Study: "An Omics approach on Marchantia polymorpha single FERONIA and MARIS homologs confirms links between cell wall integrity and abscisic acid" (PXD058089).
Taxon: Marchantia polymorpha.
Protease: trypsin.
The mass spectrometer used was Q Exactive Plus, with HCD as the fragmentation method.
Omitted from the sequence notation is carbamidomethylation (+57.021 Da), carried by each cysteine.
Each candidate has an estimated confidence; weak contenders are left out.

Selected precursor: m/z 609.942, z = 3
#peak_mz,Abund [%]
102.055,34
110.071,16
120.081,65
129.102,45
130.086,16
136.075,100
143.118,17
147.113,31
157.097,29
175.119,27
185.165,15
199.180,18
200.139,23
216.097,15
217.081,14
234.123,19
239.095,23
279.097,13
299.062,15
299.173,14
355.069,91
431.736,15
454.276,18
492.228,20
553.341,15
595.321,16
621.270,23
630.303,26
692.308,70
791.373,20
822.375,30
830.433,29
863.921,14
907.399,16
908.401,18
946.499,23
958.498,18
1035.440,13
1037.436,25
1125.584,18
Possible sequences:
  SKAEDVYDEVAESEEK	0.99
Calculated mass: 1826.8058 Da
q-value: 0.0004
Protein: Methyltransferase (AXG93_3569s1100, A0A176WJV7)
Location: 55-70
Protein's organism: Marchantia polymorpha
Fragment assignments:
- 102.055: immonium E
- 129.102: y1-H2O
- 130.086: y1-NH3
- 136.075: immonium Y
- 147.113: y1
- 492.228: y4
- 621.270: y5
- 630.303: b6
- 692.308: y6
- 791.373: y7
- 908.401: b8
- 1035.440: y9
- 1037.436: b9